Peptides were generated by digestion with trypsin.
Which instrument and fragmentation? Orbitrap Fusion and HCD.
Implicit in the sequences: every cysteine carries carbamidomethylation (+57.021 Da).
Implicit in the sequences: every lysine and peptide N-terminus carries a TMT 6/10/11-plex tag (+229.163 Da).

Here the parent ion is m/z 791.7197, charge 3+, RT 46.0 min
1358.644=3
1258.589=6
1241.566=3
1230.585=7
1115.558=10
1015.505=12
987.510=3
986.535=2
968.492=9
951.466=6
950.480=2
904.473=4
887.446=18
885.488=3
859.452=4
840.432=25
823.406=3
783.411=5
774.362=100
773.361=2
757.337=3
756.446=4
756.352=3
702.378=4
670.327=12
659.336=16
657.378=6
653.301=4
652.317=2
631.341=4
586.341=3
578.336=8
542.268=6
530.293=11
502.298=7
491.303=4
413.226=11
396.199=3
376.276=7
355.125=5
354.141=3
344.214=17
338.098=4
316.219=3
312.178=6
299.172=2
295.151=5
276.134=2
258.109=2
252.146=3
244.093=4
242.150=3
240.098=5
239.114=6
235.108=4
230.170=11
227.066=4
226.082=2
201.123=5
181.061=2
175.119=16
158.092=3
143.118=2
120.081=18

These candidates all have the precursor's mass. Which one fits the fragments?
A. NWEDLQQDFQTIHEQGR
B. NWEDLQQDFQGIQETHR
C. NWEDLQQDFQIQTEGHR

Result: B, NWEDLQQDFQGIQETHR.

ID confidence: near certain, 99%
Annotated peaks: y1 (175.119), y2 (312.178), y3 (413.226), y4 (542.268), y5 (670.327), y6 (783.411), y7 (840.432), y8 (968.492), y9 (1115.558), y10 (1230.585), y11 (1358.644), b1 (344.214), b2 (530.293), b3 (659.336), b4 (774.362), b5 (887.446), b6 (1015.505), b8 (1258.589), y1-NH3 (158.092), y2-NH3 (295.151), y3-NH3 (396.199), y5-H2O (652.317), y5-NH3 (653.301), y7-NH3 (823.406), y8-H2O (950.480), y8-NH3 (951.466), b4-H2O (756.352), b4-NH3 (757.337), b8-NH3 (1241.566), a1 (316.219), a2 (502.298), a3 (631.341), a5 (859.452), a6 (987.510), internal TH (239.114), internal QE-H2O (240.098), internal LQ (242.150), internal QD (244.093), internal QE (258.109), internal FQ (276.134), internal QGI (299.172), immonium F (120.081), tag ion (230.170)